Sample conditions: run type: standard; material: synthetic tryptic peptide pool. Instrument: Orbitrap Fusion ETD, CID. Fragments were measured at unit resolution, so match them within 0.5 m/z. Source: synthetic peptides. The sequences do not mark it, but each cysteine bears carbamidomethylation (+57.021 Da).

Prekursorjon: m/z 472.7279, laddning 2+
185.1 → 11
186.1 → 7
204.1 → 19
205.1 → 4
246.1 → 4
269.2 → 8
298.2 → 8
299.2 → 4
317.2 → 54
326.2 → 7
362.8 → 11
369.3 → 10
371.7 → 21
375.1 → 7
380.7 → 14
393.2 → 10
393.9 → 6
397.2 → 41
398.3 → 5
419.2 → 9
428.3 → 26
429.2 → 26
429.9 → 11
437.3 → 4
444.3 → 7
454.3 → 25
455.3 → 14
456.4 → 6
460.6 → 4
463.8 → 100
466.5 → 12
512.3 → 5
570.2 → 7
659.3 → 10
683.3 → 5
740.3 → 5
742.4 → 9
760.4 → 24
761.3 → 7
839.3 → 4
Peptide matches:
* SPTFHLGDA (99%)
Explained intensity: 49%
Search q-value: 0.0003
Measured neutral mass: 943.441 Da
Termini: one end was not made by the enzyme
Order taken from the database: none
Assignments:
185.1 → 11 "b2"
186.1 → 7 "?"
204.1 → 19 "?"
205.1 → 4 "?"
246.1 → 4 "?"
269.2 → 8 "?"
298.2 → 8 "?"
299.2 → 4 "?"
317.2 → 54 "?"
326.2 → 7 "?"
362.8 → 11 "?"
369.3 → 10 "?"
371.7 → 21 "y7-18^2"
375.1 → 7 "y4"
380.7 → 14 "y7^2"
393.2 → 10 "?"
393.9 → 6 "?"
397.2 → 41 "?"
398.3 → 5 "?"
419.2 → 9 "?"
428.3 → 26 "b8^2"
429.2 → 26 "y8^2"
429.9 → 11 "?"
437.3 → 4 "?"
444.3 → 7 "?"
454.3 → 25 "?"
455.3 → 14 "?"
456.4 → 6 "?"
460.6 → 4 "?"
463.8 → 100 "precursor-18^2"
466.5 → 12 "?"
512.3 → 5 "y5"
570.2 → 7 "b5"
659.3 → 10 "y6"
683.3 → 5 "b6"
740.3 → 5 "b7"
742.4 → 9 "y7-18"
760.4 → 24 "y7"
761.3 → 7 "y7 13C"
839.3 → 4 "y8-18"